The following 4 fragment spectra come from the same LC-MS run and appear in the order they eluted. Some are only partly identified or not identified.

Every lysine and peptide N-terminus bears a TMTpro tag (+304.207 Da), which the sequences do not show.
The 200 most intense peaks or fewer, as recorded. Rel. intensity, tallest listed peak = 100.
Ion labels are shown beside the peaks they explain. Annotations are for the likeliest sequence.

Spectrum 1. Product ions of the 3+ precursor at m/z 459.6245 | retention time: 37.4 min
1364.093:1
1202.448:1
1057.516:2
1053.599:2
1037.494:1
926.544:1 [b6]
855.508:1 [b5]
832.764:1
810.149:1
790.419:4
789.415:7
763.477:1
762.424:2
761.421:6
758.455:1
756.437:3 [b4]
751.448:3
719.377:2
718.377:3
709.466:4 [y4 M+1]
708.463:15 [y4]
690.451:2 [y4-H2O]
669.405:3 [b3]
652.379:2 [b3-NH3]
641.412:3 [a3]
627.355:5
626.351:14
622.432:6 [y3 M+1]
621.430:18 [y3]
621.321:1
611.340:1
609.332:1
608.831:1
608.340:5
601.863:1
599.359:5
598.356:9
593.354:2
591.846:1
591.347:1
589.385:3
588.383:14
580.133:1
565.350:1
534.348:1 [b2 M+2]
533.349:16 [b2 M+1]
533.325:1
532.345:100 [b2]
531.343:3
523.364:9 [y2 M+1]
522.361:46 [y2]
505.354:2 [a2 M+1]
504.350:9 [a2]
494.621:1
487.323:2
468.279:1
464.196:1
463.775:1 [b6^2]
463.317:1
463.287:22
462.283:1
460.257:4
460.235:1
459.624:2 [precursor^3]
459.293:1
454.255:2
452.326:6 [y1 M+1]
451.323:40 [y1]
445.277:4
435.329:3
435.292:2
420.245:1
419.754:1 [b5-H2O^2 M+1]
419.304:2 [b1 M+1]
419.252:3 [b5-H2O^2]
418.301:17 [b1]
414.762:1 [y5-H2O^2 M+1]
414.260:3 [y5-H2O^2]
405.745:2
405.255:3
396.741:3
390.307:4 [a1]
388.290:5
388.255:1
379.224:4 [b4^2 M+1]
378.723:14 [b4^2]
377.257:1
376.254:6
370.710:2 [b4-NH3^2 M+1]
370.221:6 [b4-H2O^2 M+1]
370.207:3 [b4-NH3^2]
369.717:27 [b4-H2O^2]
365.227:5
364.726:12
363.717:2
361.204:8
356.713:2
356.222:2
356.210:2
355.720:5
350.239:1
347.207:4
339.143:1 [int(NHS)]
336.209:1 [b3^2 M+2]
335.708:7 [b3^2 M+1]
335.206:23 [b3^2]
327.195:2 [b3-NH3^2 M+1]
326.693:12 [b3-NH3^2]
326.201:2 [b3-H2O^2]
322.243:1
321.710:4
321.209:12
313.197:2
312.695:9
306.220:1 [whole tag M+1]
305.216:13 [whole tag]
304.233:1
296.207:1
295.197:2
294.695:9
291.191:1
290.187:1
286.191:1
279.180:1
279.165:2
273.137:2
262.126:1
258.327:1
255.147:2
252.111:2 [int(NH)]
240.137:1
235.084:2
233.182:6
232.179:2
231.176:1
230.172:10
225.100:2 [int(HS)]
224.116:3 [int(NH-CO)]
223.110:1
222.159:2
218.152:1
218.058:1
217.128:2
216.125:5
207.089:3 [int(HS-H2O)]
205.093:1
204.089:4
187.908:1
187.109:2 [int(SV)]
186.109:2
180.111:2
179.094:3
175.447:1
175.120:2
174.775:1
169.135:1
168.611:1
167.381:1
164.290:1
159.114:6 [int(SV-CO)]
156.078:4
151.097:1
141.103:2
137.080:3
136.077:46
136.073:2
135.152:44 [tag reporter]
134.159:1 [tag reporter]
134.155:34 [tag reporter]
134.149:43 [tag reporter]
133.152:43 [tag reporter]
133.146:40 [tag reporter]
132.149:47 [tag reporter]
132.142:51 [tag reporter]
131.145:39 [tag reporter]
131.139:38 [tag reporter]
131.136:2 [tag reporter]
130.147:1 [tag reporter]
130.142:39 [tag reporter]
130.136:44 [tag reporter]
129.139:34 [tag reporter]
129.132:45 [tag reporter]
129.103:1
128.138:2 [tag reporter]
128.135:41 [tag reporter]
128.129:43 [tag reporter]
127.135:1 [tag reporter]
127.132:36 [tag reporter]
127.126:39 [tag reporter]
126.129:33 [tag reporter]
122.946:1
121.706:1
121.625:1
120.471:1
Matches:
  LNHSVAK 0.99
Calculated mass: 1375.8433 Da; Mass error: +6.1 ppm; Protein's organism: Mus musculus; Precursor neutral mass: 1375.852 Da; Residues whose order the peaks leave open: none

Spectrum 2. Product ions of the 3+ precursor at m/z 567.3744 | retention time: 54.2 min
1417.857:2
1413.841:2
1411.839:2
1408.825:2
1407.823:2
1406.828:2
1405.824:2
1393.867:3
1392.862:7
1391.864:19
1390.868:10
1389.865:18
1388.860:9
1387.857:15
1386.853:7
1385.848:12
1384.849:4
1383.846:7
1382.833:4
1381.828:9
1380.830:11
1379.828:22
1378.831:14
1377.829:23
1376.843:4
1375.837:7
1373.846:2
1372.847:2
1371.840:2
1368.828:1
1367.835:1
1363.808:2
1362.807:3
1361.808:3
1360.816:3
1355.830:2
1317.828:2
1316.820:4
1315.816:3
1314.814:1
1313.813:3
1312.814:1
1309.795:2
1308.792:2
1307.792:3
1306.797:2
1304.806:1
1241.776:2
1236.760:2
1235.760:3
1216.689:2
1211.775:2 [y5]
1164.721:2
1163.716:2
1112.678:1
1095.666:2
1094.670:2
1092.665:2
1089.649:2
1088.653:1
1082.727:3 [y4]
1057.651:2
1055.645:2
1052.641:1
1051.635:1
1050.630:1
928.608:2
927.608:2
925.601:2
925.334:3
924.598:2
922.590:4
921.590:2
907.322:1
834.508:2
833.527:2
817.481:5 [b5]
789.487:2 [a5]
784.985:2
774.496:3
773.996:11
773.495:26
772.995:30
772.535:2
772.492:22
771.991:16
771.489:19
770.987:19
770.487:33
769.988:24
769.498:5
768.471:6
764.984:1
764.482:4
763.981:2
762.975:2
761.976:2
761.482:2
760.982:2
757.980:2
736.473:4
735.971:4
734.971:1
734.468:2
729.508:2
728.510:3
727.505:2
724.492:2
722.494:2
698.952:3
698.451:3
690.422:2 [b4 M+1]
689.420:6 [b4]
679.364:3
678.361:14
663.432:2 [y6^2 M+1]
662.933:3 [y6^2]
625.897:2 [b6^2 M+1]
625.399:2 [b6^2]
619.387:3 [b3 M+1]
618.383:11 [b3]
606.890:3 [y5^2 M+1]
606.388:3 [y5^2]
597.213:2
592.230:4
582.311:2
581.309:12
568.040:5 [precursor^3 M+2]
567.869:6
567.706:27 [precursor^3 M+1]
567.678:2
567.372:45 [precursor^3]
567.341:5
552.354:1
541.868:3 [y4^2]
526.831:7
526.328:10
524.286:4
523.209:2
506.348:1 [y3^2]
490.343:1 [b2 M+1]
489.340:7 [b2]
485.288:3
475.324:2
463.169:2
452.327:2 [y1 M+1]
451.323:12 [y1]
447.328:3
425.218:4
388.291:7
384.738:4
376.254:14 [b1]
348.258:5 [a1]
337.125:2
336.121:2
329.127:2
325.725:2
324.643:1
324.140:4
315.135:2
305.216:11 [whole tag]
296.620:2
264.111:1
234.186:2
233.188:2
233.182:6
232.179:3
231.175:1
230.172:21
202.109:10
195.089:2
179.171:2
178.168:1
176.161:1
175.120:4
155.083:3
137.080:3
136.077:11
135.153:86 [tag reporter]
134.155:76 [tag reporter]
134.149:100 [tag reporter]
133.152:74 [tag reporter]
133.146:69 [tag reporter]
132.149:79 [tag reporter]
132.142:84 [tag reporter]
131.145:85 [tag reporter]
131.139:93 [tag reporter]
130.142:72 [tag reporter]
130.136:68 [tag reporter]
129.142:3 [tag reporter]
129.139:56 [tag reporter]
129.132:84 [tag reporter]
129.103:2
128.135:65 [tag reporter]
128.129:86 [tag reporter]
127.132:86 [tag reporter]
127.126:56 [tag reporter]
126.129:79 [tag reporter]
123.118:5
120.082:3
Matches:
  AIEAQKK 0.70
  ALEAQKK 0.15
These differ only by I and L, which have the same mass.
Precursor neutral mass: 1699.101 Da

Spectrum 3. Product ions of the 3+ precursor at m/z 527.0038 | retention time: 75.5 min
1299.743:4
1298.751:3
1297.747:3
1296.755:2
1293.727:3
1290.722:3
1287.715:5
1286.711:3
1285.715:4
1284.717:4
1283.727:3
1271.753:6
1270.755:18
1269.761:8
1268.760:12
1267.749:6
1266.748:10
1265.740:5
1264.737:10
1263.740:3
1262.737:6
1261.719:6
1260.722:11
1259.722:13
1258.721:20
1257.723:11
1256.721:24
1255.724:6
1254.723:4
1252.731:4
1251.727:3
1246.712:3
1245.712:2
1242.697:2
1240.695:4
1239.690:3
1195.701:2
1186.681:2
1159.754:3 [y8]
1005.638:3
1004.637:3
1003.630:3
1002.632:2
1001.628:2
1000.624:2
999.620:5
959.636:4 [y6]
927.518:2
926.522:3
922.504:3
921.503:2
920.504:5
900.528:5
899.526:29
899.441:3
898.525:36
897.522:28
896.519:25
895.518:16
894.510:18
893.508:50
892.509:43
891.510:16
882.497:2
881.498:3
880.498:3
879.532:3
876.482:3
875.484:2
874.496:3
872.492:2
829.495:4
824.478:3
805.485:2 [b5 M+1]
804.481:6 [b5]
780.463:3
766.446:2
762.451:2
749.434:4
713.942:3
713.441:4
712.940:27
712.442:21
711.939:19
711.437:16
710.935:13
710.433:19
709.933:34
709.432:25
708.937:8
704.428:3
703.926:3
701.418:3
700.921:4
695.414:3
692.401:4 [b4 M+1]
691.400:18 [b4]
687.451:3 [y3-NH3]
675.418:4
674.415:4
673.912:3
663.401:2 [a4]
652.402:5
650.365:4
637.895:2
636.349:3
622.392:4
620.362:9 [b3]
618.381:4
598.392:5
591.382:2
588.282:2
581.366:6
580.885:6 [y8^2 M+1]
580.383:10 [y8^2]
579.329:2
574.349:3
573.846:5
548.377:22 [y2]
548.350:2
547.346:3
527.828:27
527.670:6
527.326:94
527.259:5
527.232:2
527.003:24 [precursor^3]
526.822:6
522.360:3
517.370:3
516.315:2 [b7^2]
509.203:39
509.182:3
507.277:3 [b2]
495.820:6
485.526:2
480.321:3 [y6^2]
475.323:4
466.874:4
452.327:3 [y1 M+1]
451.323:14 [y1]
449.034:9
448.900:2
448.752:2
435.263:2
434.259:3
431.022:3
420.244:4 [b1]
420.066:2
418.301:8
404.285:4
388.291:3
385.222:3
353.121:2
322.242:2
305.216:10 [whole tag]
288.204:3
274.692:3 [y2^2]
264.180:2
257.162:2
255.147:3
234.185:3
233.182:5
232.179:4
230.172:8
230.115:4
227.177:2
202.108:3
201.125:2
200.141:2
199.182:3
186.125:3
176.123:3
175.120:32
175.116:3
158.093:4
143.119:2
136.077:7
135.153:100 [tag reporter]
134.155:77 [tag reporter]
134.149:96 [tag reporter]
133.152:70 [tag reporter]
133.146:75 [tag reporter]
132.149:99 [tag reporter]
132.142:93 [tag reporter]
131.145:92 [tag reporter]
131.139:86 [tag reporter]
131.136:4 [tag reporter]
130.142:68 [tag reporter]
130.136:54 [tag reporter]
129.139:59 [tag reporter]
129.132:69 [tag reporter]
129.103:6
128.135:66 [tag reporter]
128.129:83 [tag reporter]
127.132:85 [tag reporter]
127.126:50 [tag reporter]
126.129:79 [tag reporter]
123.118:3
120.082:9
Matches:
  DSLALARPK 0.90
Calculated mass: 1577.9750 Da; Mass error: +9.2 ppm; Protein's organism: Mus musculus; Precursor neutral mass: 1577.990 Da; Residues whose order the peaks leave open: A6-R7

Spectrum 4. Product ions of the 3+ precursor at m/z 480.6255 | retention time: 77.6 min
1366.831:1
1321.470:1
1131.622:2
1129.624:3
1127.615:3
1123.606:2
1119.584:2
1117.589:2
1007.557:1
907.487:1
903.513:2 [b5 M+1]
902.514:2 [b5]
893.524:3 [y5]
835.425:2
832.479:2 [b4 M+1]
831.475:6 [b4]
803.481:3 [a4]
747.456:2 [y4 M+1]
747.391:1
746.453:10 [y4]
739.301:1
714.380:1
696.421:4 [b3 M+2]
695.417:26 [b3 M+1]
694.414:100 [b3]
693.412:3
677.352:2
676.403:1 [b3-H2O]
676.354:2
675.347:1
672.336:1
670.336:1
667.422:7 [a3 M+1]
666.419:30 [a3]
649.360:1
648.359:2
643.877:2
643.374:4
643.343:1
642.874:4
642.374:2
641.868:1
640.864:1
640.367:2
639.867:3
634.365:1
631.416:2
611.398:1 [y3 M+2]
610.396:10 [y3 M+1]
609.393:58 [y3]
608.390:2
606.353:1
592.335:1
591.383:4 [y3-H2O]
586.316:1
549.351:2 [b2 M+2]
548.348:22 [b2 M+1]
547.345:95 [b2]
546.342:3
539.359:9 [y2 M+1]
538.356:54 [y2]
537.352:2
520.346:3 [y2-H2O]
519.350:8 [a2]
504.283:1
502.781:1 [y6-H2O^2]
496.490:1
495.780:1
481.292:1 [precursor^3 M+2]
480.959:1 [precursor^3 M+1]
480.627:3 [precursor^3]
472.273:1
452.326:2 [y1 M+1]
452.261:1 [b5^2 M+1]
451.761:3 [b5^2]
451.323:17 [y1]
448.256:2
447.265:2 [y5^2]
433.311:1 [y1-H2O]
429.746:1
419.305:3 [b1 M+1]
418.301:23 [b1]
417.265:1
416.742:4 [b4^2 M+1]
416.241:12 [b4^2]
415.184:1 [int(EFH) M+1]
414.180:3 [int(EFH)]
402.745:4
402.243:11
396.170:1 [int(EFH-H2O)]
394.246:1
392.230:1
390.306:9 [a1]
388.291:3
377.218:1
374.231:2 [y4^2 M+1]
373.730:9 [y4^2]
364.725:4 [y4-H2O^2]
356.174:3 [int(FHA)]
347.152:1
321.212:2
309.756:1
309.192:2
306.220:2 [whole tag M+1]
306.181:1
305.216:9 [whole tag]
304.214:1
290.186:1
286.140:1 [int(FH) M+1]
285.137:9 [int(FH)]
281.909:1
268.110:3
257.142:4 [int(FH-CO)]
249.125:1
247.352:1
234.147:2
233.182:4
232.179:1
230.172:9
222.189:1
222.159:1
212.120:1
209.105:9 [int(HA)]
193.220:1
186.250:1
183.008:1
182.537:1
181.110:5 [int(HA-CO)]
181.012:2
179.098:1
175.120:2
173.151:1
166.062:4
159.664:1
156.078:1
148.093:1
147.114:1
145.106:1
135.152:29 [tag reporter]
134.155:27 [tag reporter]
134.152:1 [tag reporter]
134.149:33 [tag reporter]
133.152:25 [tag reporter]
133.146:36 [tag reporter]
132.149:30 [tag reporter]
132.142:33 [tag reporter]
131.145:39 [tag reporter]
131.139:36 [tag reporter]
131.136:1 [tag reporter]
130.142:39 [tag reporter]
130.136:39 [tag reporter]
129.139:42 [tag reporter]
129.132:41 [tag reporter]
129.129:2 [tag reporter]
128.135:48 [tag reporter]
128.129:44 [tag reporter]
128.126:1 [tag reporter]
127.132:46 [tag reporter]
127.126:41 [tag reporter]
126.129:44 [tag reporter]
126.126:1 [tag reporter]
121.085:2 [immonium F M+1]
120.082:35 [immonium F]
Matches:
  LEFHASK 0.99
Calculated mass: 1438.8429 Da; Mass error: +8.1 ppm; Protein's organism: Mus musculus; Precursor neutral mass: 1438.855 Da; Residues whose order the peaks leave open: none

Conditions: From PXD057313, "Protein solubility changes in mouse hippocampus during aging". The sample material stems from Mus musculus. The sample: run type: fraction series; material: hippocampus; fraction: 9. Digestion was done with trypsin. The mass spectrometer used was Orbitrap Exploris 480, with HCD as the fragmentation method.